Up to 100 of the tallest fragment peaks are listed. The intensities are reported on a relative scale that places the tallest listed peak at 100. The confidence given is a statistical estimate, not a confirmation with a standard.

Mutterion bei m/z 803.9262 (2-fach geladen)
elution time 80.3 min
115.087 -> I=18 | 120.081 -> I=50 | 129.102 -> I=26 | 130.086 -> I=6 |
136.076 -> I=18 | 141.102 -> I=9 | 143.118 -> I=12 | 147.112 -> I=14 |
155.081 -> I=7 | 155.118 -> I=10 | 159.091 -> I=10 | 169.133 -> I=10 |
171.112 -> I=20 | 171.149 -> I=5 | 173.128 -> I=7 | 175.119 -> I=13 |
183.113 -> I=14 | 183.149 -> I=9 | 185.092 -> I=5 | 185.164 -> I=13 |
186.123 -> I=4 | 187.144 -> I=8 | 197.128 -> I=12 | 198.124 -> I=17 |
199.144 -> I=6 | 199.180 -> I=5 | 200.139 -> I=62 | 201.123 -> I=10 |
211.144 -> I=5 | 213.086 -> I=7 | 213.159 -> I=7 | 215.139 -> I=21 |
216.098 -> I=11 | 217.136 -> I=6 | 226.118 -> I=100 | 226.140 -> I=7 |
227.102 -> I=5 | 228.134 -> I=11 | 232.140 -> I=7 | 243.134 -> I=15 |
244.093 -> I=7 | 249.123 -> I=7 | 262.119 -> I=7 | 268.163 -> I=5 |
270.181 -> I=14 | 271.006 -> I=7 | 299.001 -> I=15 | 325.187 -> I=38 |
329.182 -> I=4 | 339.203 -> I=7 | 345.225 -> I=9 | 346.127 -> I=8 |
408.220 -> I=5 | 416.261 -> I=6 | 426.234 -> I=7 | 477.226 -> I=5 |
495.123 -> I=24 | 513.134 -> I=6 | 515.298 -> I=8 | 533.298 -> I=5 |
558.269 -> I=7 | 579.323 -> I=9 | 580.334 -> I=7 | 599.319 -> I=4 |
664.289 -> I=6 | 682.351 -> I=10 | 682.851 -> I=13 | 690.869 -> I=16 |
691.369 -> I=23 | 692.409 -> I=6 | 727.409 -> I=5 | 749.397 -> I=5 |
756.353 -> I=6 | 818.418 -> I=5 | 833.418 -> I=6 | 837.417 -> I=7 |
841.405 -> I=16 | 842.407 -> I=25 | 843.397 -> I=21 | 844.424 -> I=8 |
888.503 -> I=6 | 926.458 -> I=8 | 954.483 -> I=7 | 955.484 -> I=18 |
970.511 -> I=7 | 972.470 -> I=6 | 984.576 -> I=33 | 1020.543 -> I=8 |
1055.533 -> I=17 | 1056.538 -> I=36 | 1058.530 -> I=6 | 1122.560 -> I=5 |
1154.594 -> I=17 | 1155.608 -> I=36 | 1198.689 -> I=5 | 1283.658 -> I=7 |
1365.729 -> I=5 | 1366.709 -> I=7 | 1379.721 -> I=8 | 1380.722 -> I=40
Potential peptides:
1. NIPQVTLC(mmts)LYALGR	99%
Precursor error: +0.5 ppm
Bond coverage: 12 of 13
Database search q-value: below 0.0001
Taxon: Diaphorina citri
Measured neutral mass: 1605.838 Da
Residues the ladder does not order: N1-I2
Identified fragments: 175.119 is y(1), 232.140 is y(2), 345.225 is y(3), 416.261 is y(4), 579.323 is y(5), 692.409 is y(6), 841.405 is y(7), 954.483 is y(8), 1055.533 is y(9), 1154.594 is y(10), 1379.721 is y(12), 228.134 is b(2), 325.187 is b(3), 200.139 is a(2), 136.076 is Imm-Y

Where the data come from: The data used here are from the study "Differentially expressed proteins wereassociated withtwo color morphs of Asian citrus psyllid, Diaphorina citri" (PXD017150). Taxonomy: Diaphorina citri. Proteolysis: trypsin. Mass spectrometer: Q Exactive.